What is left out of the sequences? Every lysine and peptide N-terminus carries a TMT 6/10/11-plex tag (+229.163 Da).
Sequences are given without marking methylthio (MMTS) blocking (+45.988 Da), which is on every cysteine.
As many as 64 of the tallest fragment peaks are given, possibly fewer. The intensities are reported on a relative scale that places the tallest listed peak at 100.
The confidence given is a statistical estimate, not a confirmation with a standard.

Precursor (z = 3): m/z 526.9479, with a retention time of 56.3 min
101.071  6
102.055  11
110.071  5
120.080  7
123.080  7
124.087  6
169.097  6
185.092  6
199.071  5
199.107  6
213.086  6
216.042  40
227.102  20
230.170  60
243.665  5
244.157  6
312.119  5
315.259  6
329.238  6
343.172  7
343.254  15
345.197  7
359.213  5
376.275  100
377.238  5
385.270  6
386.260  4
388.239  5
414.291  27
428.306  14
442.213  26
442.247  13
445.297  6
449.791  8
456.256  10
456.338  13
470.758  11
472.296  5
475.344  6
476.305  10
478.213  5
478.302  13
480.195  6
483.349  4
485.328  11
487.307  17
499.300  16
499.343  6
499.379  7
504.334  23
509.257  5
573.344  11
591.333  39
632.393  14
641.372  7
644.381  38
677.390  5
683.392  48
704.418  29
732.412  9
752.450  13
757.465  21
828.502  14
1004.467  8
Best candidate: FVDLY[Phospho]GAQK, 99%
Modifications: phosphorylation on Y5
Mass error: -2.6 ppm
Protein: Trifunctional enzyme subunit alpha, mitochondrial (Hadha, Q8BMS1)
Protein positions: 720-728
Protein's organism: Mus musculus
Stretches of unproven order: none
What each peak is:
  376.275 y1+
  504.334 y2+
  632.393 y4+
  377.238 b1+
  476.305 b2+
  591.333 b3+
  704.418 b4+
  1004.467 b6+
  487.307 y2-NH3+
  244.157 y2-NH3++
  101.071 imm(Q)
  120.080 imm(F)
  216.042 imm(Y(ph))
  230.170 whole tag

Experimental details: The sample was taken from Mus musculus. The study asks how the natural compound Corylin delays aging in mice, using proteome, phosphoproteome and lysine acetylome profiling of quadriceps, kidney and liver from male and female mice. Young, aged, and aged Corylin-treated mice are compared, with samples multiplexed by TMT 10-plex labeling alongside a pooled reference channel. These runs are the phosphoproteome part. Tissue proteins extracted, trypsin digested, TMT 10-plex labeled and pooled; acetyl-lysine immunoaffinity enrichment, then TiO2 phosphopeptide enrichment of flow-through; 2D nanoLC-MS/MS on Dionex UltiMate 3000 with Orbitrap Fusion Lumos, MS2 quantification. Sample details: strain: C57BL/6J; material: quadriceps muscle; extract: TiO2 phosphopeptide enrichment (acetyl-lysine flow-through); sex: female; mixed groups: young, aged, aged + Corylin, pooled reference. Digest: trypsin. Spectra from Orbitrap Fusion Lumos.